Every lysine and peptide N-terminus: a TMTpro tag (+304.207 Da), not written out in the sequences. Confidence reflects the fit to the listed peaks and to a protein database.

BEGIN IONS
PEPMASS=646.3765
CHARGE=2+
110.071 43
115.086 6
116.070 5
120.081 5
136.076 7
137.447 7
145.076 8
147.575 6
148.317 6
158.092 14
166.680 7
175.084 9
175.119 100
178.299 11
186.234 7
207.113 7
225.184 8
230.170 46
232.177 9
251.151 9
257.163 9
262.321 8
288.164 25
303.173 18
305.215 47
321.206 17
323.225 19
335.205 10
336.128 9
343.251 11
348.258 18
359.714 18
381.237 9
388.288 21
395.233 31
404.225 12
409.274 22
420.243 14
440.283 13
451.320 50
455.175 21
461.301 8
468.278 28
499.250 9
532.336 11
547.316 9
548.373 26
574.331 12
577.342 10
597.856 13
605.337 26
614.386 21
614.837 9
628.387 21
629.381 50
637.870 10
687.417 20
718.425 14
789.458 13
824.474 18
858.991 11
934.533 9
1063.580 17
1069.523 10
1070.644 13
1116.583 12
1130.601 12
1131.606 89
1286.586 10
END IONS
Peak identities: 175.119 = y1, 404.225 = y3, 574.331 = y5, 687.417 = y6, 824.474 = y7, 468.278 = b1, 605.337 = b2, 718.425 = b3, 789.458 = b4, 395.233 = b4 2+, 158.092 = y1-NH3, 335.205 = y6-H2O 2+, 440.283 = a1, 577.342 = a2, 110.071 = imm(H), 136.076 = imm(Y), 305.215 = cleaved tag
Best candidate: YHLAVTQR, 99%
Molecular formula: C52[13C]7H95N15[15N]2O15
Calculated mass: 1290.7369 Da
Matched intensity: 34%
Bonds covered: 6 of 7
Order not fixed by the main ion series: T6-Q7

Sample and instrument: Sample source (organism): Mus musculus. Sample details: strain: C57BL/6J; genotype: wild type; mixed in run: ages 6, 15, 24 and 30 months. The protein sample was treated with trypsin for digestion. Mass spectrometer: Orbitrap Fusion Lumos.